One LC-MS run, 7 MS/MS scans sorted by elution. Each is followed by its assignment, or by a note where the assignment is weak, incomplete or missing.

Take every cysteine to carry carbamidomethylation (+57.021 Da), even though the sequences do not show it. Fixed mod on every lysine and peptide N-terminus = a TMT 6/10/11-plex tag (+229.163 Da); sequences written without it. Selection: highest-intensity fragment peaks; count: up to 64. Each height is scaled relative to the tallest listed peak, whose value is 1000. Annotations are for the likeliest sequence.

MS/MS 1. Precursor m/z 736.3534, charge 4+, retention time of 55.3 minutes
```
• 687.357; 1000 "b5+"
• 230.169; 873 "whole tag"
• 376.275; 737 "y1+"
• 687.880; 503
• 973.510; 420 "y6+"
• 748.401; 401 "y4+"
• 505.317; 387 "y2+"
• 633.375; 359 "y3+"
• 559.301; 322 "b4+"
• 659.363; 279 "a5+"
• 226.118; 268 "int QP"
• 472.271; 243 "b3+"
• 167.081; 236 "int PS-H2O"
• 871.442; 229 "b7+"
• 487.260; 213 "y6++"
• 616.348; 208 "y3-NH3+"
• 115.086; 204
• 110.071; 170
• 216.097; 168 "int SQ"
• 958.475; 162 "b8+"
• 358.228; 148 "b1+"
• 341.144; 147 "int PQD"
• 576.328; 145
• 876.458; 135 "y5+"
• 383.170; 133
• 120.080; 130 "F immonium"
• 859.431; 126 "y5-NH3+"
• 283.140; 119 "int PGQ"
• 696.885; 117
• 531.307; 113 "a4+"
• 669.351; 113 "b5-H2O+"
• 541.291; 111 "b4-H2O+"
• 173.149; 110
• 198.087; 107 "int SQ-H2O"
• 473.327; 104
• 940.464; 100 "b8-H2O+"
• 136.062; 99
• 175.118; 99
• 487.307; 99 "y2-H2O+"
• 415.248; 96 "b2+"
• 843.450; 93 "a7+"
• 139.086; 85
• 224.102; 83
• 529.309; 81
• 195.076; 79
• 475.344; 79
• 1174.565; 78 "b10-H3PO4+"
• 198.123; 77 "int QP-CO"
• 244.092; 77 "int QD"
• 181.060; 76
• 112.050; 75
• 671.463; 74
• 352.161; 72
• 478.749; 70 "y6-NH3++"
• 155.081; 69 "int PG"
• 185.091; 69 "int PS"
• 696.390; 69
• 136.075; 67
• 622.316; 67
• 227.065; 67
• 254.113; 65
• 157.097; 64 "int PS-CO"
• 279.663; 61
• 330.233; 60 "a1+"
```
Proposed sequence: QGGSQPSSFS(ph)PGQSQVTPQDQEK
Probability correct: 75%
Not ruled out: QGGSQPSSFSPGQSQVT(ph)PQDQEK (15%); QGGSQPSSFSPGQS(ph)QVTPQDQEK (5%)
Same sequence; the site is what is uncertain.

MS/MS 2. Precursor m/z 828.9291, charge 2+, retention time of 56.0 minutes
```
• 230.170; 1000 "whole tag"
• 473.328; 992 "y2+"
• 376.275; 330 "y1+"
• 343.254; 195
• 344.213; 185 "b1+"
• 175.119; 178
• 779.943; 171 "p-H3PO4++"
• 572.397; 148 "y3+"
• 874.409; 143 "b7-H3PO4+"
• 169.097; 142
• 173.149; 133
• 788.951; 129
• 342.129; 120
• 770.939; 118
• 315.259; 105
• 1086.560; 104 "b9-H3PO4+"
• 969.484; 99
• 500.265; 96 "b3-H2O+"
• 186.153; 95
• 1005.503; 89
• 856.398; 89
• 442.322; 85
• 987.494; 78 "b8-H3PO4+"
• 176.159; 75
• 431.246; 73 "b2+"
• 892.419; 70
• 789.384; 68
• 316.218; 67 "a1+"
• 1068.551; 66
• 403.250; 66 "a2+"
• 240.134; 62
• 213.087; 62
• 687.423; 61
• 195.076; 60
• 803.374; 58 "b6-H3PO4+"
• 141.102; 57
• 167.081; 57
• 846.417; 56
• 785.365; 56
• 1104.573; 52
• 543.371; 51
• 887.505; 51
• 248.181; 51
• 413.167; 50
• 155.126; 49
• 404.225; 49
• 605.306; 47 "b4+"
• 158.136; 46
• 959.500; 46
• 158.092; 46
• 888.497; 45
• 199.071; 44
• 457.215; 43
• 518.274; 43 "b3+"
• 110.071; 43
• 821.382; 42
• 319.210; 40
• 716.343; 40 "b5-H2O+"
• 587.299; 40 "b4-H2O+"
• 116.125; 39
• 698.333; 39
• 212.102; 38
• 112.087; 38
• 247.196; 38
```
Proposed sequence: NSSSES(ph)AIVPK
Probability correct: 80%
Not ruled out: NSSS(ph)ESAIVPK (5%)
Same sequence; the site is what is uncertain.

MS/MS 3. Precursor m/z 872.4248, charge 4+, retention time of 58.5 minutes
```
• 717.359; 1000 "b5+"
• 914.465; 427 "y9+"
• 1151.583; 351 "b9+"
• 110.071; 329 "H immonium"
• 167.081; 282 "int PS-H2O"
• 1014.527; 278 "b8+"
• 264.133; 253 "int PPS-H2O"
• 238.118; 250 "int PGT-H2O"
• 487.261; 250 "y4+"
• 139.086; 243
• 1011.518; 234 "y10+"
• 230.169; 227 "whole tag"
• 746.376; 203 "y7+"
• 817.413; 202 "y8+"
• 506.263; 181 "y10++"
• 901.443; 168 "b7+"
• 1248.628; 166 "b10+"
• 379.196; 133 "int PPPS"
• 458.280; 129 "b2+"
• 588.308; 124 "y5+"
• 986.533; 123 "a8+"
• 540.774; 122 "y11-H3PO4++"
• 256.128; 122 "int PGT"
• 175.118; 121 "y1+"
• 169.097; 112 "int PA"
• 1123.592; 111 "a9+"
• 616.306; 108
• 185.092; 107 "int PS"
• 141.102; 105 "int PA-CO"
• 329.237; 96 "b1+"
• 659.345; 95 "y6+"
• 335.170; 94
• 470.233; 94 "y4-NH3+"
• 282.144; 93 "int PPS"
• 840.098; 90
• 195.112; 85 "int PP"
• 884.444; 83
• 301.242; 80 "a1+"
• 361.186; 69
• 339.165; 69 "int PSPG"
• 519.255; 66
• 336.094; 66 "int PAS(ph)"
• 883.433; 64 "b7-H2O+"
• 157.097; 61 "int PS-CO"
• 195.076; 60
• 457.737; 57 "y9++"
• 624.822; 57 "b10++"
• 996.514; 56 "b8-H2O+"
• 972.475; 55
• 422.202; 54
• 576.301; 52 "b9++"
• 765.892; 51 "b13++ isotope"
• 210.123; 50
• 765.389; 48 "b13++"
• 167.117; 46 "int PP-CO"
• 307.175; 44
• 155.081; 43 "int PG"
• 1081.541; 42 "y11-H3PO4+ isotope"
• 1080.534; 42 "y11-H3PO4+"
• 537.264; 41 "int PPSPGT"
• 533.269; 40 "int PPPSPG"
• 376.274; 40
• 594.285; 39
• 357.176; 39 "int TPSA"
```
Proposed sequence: VESGDPSLHPPPSPGTPSATPAS(ph)PPASATPSQR
Probability correct: 90%
Not ruled out: none

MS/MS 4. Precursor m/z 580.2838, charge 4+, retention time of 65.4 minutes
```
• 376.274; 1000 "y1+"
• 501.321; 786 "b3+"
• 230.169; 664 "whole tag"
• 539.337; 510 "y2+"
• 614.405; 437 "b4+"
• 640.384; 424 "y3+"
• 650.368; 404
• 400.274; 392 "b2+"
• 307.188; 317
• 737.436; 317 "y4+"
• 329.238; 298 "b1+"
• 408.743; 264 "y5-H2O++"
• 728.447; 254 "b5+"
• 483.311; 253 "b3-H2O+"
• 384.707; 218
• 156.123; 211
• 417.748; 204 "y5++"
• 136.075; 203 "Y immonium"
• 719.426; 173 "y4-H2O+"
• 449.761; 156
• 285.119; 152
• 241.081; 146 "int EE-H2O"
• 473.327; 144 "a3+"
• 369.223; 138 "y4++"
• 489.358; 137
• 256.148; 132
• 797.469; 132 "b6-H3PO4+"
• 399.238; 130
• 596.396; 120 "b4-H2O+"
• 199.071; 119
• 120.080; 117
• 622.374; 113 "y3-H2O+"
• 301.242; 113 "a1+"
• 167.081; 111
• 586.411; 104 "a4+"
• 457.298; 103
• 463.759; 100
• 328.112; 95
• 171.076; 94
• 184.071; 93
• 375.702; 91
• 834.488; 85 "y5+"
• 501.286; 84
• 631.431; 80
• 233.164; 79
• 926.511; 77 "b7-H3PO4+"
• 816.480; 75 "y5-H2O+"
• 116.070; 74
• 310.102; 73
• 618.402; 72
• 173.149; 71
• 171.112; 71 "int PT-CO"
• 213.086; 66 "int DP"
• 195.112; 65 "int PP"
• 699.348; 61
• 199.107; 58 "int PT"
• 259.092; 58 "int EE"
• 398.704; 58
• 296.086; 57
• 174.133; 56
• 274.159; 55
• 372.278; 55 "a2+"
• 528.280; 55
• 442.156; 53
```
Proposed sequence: VATLNS(ph)EEESDPPTYK
Probability correct: 99%
Not ruled out: none

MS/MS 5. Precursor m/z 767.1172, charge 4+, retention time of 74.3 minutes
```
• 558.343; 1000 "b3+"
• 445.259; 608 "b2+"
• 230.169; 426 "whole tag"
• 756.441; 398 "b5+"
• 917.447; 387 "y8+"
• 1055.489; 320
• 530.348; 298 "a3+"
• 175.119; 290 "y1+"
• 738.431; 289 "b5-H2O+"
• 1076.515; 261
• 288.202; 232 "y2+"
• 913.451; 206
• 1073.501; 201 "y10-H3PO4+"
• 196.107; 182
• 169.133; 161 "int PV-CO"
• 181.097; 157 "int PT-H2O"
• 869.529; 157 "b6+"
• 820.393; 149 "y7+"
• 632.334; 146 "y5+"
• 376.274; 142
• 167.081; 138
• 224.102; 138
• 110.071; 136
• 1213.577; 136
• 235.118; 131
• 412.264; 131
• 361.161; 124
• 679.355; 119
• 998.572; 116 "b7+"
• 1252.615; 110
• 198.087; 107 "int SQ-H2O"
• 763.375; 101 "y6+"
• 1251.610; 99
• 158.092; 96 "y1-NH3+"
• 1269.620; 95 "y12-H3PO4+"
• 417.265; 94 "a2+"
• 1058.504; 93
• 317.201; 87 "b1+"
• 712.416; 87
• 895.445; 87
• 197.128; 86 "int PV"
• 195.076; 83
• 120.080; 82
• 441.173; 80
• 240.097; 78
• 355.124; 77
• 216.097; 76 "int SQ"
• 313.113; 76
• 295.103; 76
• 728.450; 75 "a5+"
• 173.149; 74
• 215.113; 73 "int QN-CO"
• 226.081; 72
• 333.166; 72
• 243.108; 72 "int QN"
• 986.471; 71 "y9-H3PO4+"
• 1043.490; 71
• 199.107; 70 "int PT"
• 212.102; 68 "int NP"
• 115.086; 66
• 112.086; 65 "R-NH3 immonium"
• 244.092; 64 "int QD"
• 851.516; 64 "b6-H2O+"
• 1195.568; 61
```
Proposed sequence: SQLPTLEQDGGTQNPVSS(ph)PGMSQELR
Probability correct: 95%
Not ruled out: none

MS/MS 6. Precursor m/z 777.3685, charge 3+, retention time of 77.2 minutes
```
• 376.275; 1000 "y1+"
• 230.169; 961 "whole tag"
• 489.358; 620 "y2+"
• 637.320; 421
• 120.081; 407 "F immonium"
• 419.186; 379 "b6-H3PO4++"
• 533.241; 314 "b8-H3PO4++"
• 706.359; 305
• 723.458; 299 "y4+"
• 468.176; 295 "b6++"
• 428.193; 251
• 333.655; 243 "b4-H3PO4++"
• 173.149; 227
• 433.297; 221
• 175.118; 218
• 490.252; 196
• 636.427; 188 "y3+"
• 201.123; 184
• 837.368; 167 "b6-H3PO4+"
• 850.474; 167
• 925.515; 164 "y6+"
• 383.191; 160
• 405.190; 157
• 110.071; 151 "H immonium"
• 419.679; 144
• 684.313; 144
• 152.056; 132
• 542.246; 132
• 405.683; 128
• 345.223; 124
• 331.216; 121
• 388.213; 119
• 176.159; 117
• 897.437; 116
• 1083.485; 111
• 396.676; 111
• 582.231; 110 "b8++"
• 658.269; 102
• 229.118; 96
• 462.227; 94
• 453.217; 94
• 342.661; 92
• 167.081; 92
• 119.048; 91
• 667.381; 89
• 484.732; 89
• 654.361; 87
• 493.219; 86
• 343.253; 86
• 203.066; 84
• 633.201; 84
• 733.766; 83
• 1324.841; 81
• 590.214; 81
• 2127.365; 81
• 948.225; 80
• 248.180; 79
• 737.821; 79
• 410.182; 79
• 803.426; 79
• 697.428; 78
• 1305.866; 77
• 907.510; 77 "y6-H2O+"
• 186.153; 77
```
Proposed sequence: S(ph)HDDGNIDLESDSFLK
Probability correct: 50%
Not ruled out: SHDDGNIDLES(ph)DSFLK (45%); SHDDGNIDLESDS(ph)FLK (5%)
Same sequence; the site is what is uncertain.

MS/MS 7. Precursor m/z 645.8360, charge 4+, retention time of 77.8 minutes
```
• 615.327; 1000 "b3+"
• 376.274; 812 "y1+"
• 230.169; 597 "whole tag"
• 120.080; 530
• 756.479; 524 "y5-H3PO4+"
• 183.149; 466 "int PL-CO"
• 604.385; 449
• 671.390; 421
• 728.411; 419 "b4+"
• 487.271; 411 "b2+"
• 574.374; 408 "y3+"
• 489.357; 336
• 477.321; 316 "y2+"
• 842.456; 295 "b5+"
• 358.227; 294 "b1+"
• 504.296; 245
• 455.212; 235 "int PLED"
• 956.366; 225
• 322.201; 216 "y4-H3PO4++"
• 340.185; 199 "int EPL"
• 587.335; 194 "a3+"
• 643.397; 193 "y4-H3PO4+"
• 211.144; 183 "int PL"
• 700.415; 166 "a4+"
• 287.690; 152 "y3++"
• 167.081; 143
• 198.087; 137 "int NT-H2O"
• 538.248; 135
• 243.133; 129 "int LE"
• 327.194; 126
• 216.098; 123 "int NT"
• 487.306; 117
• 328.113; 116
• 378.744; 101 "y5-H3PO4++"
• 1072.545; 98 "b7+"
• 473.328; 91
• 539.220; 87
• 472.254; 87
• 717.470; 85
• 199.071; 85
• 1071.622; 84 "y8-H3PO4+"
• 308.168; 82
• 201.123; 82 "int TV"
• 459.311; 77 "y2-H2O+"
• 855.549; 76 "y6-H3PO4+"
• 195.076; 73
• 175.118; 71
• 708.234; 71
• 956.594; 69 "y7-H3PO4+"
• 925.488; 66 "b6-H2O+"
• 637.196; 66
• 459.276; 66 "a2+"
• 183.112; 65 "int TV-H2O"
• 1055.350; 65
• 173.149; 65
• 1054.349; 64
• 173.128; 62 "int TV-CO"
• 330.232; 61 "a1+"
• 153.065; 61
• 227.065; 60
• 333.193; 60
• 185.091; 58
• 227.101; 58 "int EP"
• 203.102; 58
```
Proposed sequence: QEQINTEPLEDTVLS(ph)PTK
Probability correct: 99%
Not ruled out: none

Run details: The sample was prepared from Homo sapiens. The study asks how pancreatic cancer cells adapt to pharmacologic inhibition of the amino acid transporter LAT1. MIA PaCa-2 cells were treated with the LAT1 inhibitor JPH203, and a second experiment combined it with the AKT inhibitor MK-2206. Each experiment is one TMT-multiplexed set: the phosphoproteomics set was enriched by IMAC and run as several fractions, and the combination set was run as two runs. Protease used: trypsin. Run on Q Exactive.